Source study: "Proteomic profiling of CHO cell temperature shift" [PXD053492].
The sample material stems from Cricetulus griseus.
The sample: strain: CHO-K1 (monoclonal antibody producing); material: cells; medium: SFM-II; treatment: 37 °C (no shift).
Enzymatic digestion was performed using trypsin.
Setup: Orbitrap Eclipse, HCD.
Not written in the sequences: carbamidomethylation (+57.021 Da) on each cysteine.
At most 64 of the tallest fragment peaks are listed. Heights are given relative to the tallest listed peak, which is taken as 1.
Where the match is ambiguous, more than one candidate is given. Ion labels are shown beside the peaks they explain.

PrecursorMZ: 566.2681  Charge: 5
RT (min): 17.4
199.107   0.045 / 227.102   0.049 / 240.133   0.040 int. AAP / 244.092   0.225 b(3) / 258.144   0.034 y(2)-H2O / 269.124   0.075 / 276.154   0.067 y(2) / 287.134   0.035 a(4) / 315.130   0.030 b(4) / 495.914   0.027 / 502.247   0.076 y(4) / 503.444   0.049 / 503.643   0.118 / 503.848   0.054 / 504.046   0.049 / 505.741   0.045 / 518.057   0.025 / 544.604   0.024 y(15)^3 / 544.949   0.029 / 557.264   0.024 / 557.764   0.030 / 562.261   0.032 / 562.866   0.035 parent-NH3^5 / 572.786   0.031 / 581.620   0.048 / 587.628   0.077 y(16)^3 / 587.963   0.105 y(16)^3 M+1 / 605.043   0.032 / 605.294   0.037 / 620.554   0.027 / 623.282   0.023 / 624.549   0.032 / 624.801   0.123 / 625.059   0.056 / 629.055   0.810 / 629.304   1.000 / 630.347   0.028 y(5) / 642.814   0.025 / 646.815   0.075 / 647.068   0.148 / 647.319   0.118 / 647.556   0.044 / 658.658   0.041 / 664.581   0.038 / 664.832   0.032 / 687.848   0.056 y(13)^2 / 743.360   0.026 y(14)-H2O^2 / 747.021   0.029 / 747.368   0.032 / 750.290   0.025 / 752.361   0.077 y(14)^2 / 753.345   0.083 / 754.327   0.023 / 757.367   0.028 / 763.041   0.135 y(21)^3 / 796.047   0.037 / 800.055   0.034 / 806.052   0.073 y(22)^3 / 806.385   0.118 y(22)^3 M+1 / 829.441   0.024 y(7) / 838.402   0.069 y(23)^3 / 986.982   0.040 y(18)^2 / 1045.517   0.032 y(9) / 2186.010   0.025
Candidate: GDAAPEGEKPDEKESGGKSEAQKPEEK, probability 99%
Theoretical neutral mass: 2826.3155 Da
Precursor mass error: -4.0 ppm
Cleavages seen: 14 of 26
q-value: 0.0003